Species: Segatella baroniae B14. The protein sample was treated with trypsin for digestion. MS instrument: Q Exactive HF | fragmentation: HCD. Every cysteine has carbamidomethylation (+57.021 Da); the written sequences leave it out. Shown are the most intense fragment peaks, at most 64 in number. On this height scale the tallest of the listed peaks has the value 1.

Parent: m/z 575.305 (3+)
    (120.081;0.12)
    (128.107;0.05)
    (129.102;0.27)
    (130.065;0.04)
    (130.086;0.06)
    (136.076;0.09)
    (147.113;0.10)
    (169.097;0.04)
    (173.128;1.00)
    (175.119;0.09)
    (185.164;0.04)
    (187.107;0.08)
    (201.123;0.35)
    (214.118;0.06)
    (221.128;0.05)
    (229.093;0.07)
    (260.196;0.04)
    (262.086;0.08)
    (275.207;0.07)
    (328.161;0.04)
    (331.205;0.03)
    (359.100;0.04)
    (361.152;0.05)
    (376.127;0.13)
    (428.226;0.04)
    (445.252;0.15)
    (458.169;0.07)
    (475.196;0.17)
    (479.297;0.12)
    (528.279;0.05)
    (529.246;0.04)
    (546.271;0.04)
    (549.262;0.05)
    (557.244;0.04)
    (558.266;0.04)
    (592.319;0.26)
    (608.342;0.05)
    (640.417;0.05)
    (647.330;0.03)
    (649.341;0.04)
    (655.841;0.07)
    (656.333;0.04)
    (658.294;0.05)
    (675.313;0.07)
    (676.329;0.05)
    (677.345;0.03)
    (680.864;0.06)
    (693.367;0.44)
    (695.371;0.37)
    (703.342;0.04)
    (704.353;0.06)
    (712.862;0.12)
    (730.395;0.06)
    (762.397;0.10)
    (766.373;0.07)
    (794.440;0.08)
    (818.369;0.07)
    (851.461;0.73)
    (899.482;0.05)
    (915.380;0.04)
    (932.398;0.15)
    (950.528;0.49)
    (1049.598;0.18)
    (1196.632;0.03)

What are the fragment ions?
y1 +K	147.113
y2 +K	275.207
y4 +GF	479.297
y5 +E	608.342
y6 +S	695.371
y7 +V	794.440
y8 +G	851.461
y9 +V	950.528
y10 +V	1049.598
y11 +M(+15.99)	1196.632
y12 2+ +N	655.841
y13 2+ +N	712.862
y14 2+ +V	762.397
b2 +SL	201.123
b5 +VNN	528.279
b6 +M(+15.99)	675.313
y1-H2O	129.102
y1-NH3	130.086
y12-NH3 2+	647.330
y13-CH4SO 2+	680.864
y13-NH3 2+	704.353
y14-CH4SO 2+	730.395
a2	173.128
int VS-H2O	169.097
int VS	187.107
int VN	214.118
int NN	229.093
int NM(+15.99)	262.086
int VNN	328.161
int NM(+15.99)V	361.152
int NNM(+15.99)	376.127
int VNNM(+15.99)	475.196
Imm-F	120.081

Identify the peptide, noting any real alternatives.
SLVNNM(+15.99)VVGVSEGFKK
Reliability: very strong
Apparently also in the isolation window: KGTWTEDNVTFNGVR, 3+, precursor 575.28. Ions: y1 175.119, y4 445.252, y5 592.319, y6 693.367, b6 703.342, b7 818.369